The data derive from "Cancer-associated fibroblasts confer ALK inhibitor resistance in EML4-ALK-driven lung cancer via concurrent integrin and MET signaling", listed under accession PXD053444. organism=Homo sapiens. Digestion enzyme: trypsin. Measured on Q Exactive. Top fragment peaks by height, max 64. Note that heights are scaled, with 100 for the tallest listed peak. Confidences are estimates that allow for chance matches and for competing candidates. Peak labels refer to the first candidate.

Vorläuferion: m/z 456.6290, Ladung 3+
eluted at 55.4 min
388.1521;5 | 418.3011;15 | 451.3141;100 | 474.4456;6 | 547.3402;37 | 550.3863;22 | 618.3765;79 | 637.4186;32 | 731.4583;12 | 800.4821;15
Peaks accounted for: 418.3011 b1, 451.3141 y1, 547.3402 b2, 550.3863 y2, 618.3765 b3, 637.4186 y3, 731.4583 b4, 800.4821 b5-H2O
Assignment: [TMTpro]-LEALSVK[TMTpro]
Confidence: secure
Modifications: a TMTpro tag on the N-terminus and a TMTpro tag on K7; Elemental formula: C50[13C]14H112N10[15N]4O17; Precursor mass error: -2.1 ppm; Precursor neutral mass: 1366.865 Da